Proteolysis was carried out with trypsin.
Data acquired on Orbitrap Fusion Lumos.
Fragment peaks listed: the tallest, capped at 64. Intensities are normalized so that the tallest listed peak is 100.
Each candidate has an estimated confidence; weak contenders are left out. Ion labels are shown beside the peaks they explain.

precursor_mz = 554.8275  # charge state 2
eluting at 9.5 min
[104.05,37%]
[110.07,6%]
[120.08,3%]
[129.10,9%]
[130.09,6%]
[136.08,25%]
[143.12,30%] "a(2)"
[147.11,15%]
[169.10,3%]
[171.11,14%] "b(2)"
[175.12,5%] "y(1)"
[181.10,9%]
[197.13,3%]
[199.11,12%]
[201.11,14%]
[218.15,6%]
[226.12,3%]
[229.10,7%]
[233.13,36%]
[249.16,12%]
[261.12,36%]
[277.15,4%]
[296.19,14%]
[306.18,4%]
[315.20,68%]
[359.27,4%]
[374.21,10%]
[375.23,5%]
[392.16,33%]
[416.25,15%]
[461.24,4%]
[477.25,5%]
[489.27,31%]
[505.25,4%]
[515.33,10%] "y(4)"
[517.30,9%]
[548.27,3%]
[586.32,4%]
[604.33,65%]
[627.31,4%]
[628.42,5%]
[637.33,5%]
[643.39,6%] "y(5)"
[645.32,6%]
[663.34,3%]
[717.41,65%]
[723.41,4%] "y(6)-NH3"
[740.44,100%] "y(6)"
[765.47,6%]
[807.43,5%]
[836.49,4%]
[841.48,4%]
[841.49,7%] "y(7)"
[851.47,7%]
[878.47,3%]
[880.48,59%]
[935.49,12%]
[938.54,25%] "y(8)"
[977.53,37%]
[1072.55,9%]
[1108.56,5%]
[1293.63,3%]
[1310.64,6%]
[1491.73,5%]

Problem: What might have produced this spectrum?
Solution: GLPTPQVLQR
Confidence: very strong